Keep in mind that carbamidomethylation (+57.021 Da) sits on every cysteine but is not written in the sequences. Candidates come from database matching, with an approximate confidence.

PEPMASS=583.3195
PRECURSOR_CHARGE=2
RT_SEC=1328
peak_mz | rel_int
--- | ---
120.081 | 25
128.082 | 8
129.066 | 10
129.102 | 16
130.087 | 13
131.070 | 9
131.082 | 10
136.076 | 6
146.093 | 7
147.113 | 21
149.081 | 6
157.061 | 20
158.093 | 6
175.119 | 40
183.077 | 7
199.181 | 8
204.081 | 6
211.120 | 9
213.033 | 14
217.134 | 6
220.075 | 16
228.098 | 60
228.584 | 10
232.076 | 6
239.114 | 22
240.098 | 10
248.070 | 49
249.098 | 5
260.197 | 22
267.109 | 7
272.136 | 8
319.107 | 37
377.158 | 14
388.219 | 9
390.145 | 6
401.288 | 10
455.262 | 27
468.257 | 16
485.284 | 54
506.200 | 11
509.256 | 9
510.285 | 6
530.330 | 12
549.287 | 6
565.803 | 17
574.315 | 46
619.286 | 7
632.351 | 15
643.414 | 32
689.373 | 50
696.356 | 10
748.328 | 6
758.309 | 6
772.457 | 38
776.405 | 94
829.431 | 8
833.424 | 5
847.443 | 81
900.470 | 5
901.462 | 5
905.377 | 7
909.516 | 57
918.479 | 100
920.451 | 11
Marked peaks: 175.119 y1 +R, 401.288 y3 +LL, 530.330 y4 +E, 643.414 y5 +L, 772.457 y6 +E, 909.516 y7 +H, 455.262 y7++, 158.093 y1-NH3, 510.285 y8-H2O++, 239.114 b2-H2O, 240.098 b2-NH3, 377.158 b3-NH3, 506.200 b4-NH3, 619.286 b5-NH3, 748.328 b6-NH3, 574.315 precursor-H2O++
Call: QQHELELLR
Confidence: confident, 99%
Mass error: -0.6 ppm; Intensity explained: 27%; Bond coverage: 6 of 8; Protein's organism: Homo sapiens; Residues whose order the peaks leave open: none

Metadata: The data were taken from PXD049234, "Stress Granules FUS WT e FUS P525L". The sample was prepared from Homo sapiens. Sample conditions: material: stress granule immunoprecipitate; genotype: FUS P525L; treatment: anti-GFP pull-down (GFP-G3BP1); stress: sodium arsenite 0.5 mM. Proteins were digested with trypsin. Run on Orbitrap Exploris 480, fragmented with HCD.